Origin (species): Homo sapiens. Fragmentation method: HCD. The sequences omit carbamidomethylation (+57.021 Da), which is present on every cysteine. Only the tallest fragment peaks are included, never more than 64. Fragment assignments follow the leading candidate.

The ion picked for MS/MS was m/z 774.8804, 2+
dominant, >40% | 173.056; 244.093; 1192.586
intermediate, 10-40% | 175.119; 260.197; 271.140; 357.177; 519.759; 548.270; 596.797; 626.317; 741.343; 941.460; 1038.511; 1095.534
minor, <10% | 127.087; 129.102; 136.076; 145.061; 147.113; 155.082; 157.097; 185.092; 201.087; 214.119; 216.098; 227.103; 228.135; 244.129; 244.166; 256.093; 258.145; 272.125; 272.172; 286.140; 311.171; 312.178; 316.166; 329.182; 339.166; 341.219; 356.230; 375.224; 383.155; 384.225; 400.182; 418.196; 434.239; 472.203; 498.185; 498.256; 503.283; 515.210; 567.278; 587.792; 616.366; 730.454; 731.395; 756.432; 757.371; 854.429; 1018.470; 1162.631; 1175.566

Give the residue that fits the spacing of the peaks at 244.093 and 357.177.
Gap of 113.084 observed, consistent with residue mass 113.084 for leucine or isoleucine (L/I).

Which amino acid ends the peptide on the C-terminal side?
The residue is arginine (R).

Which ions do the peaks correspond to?
175.119 y1 +R
312.178 y2 +H
498.256 y3 +W
626.317 y4 +Q
741.343 y5 +D
854.429 y6 +L
941.460 y7 +S
1038.511 y8 +P
519.759 y8++
1095.534 y9 +G
548.270 y9++
1192.586 y10 +P
596.797 y10++
173.056 b1 +(+43.01)-E
244.093 b2 +A
357.177 b3 +L
1175.566 y10-NH3
587.792 y10-H2O++
339.166 b3-H2O
145.061 a1
216.098 a2
329.182 a3
127.087 int(PG-CO)
155.082 int(PG)
157.097 int(PS-CO)
185.092 int(PS)
567.278 int(PGPSLD)

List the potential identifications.
(+43.01)-EALPGPSLDQWHR
Confidence: 99%

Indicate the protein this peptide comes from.
ADP-ribosylation factor-like protein 6-interacting protein 4 (ARL6IP4, Q66PJ3), residues 135 to 147.

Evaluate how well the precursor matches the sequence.
Referenced to the computed m/z of 774.8813, the error is -1.2 ppm.

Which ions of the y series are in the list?
y1, y2, y3, y4, y5, y6, y7, y8, y9 and y10.